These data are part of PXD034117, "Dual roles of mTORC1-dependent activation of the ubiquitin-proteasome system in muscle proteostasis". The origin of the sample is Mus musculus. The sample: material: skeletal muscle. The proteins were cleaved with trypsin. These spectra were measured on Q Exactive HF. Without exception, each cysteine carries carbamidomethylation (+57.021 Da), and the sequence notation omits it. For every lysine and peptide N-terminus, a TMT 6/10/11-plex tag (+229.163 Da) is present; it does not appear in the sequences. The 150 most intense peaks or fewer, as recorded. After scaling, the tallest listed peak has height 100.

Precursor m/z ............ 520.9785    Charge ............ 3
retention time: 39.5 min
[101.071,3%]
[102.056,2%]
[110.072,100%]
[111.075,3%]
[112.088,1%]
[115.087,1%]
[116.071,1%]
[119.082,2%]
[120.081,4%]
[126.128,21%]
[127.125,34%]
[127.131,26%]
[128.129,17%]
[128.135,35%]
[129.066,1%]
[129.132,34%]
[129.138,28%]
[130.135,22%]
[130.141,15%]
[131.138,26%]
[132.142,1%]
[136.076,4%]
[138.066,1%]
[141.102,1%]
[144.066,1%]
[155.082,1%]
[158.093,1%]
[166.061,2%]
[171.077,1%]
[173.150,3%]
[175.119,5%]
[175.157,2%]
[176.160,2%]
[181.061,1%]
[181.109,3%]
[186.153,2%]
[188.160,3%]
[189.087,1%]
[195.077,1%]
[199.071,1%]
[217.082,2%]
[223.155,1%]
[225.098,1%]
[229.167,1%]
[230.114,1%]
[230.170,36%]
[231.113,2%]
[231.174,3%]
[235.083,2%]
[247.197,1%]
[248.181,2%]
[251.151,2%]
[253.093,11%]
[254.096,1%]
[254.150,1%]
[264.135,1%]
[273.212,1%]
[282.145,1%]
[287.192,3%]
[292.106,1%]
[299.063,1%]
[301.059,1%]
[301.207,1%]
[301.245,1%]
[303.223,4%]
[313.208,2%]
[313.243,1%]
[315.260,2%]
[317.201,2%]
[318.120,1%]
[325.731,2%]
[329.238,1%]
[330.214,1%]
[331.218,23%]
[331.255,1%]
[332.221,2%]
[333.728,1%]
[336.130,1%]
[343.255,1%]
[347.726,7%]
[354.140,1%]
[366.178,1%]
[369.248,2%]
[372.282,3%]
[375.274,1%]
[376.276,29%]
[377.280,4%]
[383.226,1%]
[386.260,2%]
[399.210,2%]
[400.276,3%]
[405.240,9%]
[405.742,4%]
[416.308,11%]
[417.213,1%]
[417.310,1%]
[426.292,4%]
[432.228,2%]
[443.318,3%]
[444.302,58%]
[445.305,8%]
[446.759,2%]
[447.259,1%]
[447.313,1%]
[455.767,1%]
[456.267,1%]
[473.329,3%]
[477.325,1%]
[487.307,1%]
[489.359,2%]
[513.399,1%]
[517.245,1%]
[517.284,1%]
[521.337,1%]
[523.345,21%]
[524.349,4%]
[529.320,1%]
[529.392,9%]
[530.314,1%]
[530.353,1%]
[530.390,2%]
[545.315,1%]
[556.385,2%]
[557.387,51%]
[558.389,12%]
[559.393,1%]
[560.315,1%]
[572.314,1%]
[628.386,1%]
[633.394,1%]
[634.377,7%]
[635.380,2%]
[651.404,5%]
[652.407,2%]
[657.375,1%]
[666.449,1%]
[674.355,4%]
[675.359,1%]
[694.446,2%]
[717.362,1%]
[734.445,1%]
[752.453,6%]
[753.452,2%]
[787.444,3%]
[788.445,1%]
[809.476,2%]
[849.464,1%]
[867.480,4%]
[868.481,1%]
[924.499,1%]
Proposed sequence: TIIHDTQFK
Certainty: 0.99
Lower-ranked matches: none close
Chemical formula: C66[13C]8H119N15[15N]2O19; Bond coverage: 8 of 8; Protein match: Titin (Ttn, A2ASS6); Position in protein: 25264-25272; Organism: Mus musculus; Order taken from the database: none
Peak annotations:
101.071 imm(Q)
110.072 imm(H)
111.075 imm(H)+i
120.081 imm(F)
126.128 reporter ion
127.125 reporter ion
127.131 reporter ion
128.129 reporter ion
128.135 reporter ion
129.132 reporter ion
129.138 reporter ion
130.135 reporter ion
130.141 reporter ion
131.138 reporter ion
132.142 reporter ion+i
189.087 int DT-CO
199.071 int DT-H2O
217.082 int DT
223.155 int IH-CO
225.098 int HD-CO
230.114 int TQ
230.170 cleaved tag
231.174 cleaved tag+i
251.151 int IH
253.093 int HD
254.096 int HD+i
303.223 a1
331.218 b1
332.221 b1+i
336.130 int HDT-H2O
347.726 b4(2+)
354.140 int HDT
366.178 int IHD
376.276 y1
377.280 y1+i
405.240 b5(2+)
405.742 b5(2+)+i
416.308 a2
417.310 a2+i
426.292 b2-H2O
444.302 b2
445.305 b2+i
446.759 b6-H2O(2+)
447.259 b6-H2O(2+)+i
455.767 b6(2+)
456.267 b6(2+)+i
523.345 y2
524.349 y2+i
529.392 a3
530.390 a3+i
557.387 b3
558.389 b3+i
559.393 b3+2i
633.394 y3-H2O
634.377 y3-NH3
635.380 y3-NH3+i
651.404 y3
652.407 y3+i
666.449 a4
694.446 b4
734.445 y4-H2O
752.453 y4
753.452 y4+i
809.476 b5
849.464 y5-H2O
867.480 y5
868.481 y5+i